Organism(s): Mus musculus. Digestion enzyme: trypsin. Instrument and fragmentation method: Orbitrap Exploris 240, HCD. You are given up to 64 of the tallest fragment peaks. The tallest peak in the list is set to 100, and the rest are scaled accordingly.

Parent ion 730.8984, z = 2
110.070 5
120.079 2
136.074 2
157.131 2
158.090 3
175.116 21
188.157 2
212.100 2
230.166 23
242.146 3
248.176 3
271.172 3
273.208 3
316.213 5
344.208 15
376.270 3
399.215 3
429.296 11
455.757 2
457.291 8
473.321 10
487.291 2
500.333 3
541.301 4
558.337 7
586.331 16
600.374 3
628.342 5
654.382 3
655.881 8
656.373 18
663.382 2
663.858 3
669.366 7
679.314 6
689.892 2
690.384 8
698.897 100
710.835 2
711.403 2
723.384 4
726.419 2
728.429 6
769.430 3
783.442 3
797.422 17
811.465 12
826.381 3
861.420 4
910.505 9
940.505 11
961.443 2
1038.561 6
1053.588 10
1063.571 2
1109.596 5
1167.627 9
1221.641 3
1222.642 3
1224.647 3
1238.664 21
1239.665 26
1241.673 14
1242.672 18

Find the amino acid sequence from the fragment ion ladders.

Given a precursor m/z of 730.8984 and a charge of 2+, the neutral mass equals 1459.782 Da.

y series, read from the C-terminus, starting from water plus a proton (19.018):
y1 175.116: +156.098 = R
y? 487.291: +312.175 = a gap, left open
y? 600.374: +113.083 = L/I
y? 728.429: +128.055 = Q
Last y -> MH+ (whole peptide): 732.36 = a gap, left open

Beginning at a proton (1.007), read the b ions from the N-terminus:
b1 344.208: +343.201 = N with the terminal +229.16
b2 457.291: +113.083 = L/I
b3 586.331: +129.040 = E
b5 861.420: +275.089 = possibly M(+15.99) + Q

From b 586.331, y 728.429 and the neutral mass: 147.04 = M(+15.99)

So far the sequence reads (+229.16)-NLEM(+15.99)QL[312.175 Da]R, with masses in place of the unread parts. L is written for L/I.

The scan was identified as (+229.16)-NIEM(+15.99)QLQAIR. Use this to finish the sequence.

- QAI: calculated 312.180, observed 312.175
The whole peptide comes to 1459.802 Da, against 1459.782 measured.

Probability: 99%
Fragment assignments: {"158.090": "y1-NH3", "175.116": "y1", "230.166": "cleaved tag", "271.172": "y2-NH3", "316.213": "a1", "344.208": "b1", "429.296": "a2", "457.291": "b2", "487.291": "y4", "558.337": "a3", "586.331": "b3", "600.374": "y5", "669.366": "b4-CH4SO", "698.897": "precursor-CH4SO 2+", "711.403": "y6-NH3", "728.429": "y6", "797.422": "b5-CH4SO", "811.465": "y7-CH4SO", "861.420": "b5", "910.505": "b6-CH4SO", "940.505": "y8-CH4SO", "1038.561": "b7-CH4SO", "1053.588": "y9-CH4SO", "1109.596": "b8-CH4SO"}